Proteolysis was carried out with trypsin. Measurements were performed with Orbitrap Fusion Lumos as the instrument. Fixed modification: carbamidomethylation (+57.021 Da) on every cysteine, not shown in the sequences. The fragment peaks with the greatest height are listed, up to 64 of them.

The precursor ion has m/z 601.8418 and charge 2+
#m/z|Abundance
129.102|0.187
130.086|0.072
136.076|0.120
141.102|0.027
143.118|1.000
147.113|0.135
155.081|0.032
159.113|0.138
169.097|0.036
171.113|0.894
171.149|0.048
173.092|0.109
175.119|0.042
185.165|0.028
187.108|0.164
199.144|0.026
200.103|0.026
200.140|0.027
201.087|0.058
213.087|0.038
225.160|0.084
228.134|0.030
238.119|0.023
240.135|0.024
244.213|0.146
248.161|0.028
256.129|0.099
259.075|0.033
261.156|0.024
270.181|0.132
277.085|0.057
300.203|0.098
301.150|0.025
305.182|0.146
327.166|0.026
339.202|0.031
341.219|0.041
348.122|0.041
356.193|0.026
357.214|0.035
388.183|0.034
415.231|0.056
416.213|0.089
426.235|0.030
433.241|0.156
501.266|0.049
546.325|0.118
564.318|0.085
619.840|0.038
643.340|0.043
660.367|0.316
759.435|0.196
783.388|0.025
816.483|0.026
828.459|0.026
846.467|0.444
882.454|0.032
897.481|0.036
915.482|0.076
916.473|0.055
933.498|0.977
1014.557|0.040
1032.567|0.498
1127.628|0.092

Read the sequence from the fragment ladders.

The neutral mass is 1201.669 Da for the 2+ precursor at m/z 601.8418.

The y ions, taken from the C-terminus, build up from water plus a proton (19.018):
y1 147.113: +128.095 = K
y2 248.161: +101.048 = T
y3 305.182: +57.021 = G
y4 433.241: +128.059 = Q
y5 546.325: +113.084 = L/I
y6 660.367: +114.042 = N
y7 759.435: +99.068 = V
y8 846.467: +87.032 = S
y9 933.498: +87.031 = S
y10 1032.567: +99.069 = V
Remainder from the last y ion to MH+: 170.11 = a gap that could be A + V, or G + L/I

b ions, from the N-terminus, starting at a proton (1.007):
b2 171.113: +170.106 = a gap that could be A + V, or G + L/I
b3 270.181: +99.068 = V
b4 357.214: +87.033 = S

Combined: (170.106 Da)VSSVNLQGTK. These steps give only the mass of each gap. L stands for leucine or isoleucine, which have the same mass.

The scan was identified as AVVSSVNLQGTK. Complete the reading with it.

170.106: AV, 170.106 by calculation
Total: 1201.667 Da calculated, 1201.669 Da from the precursor.

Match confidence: very high
Labelled peaks:
y1-18	129.102
y1-17	130.086
a2	143.118
y1	147.113
internal VS-28	159.113
internal VS-18	169.097
b2	171.113
internal VV-28	171.149
internal VS	187.108
internal VV	199.144
internal NL-28	200.140
internal NL	228.134
y2	248.161
b3	270.181
internal SVN	301.150
y3	305.182
b4-18	339.202
internal NLQ	356.193
b4	357.214
internal SSVN	388.183
y4-18	415.231
y4-17	416.213
b5-18	426.235
y4	433.241
y5	546.325
y6-17	643.340
y6	660.367
y7	759.435
y8-18	828.459
y8	846.467
y9-18	915.482
y9-17	916.473
y9	933.498
y10-18	1014.557
y10	1032.567